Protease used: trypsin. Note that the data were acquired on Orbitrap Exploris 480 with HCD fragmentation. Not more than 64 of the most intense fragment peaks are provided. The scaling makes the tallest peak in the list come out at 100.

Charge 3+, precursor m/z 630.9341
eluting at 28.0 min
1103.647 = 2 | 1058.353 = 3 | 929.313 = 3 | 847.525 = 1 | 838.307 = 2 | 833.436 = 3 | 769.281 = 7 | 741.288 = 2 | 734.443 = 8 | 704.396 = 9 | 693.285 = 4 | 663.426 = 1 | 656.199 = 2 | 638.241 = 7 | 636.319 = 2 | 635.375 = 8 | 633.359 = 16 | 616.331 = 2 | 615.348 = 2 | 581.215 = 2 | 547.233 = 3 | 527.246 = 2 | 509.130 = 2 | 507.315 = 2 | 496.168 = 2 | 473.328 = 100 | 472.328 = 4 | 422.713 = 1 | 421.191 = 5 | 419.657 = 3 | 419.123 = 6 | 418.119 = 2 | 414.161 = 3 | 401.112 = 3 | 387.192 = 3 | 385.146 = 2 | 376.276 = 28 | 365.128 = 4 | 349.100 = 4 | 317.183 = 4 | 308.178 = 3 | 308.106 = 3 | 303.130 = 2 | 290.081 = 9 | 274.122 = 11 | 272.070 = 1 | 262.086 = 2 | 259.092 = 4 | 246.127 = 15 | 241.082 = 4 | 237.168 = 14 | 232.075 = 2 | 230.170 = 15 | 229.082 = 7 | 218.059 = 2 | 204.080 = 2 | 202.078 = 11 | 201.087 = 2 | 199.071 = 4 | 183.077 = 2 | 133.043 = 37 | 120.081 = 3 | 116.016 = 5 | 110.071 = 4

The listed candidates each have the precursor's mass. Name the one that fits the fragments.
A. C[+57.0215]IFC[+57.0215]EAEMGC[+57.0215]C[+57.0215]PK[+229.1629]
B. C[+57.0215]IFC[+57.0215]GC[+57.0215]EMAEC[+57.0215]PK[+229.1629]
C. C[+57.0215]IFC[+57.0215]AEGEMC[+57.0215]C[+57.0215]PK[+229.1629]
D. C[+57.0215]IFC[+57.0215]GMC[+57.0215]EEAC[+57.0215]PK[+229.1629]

C[+57.0215]IFC[+57.0215]GMC[+57.0215]EEAC[+57.0215]PK[+229.1629], choice D. Matched fragment ions of the b and y series: 8 for A, 11 for B, 10 for C and 14 for D.

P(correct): 0.99
Annotation:
120.081 Imm-F
133.043 a1
183.077 internal EA-H2O
201.087 internal EA
204.080 internal AC[+57.0215]-CO
218.059 internal C[+57.0215]G
230.170 cleaved tag
232.075 internal AC[+57.0215]
237.168 y2++
241.082 internal EE-H2O
246.127 a2
259.092 internal EE
262.086 internal C[+57.0215]E-CO
272.070 internal C[+57.0215]E-H2O
274.122 b2
290.081 internal C[+57.0215]E
308.106 internal FC[+57.0215]
317.183 y3++
349.100 internal C[+57.0215]GM
365.128 internal FC[+57.0215]G
376.276 y1
401.112 internal C[+57.0215]EE-H2O
419.123 internal C[+57.0215]EE
421.191 b3
473.328 y2
496.168 internal FC[+57.0215]GM
509.130 internal C[+57.0215]GMC[+57.0215]
581.215 b4
615.348 y3-H2O
616.331 y3-NH3
633.359 y3
638.241 b5
704.396 y4
741.288 a6
769.281 b6
833.436 y5
929.313 b7
1058.353 b8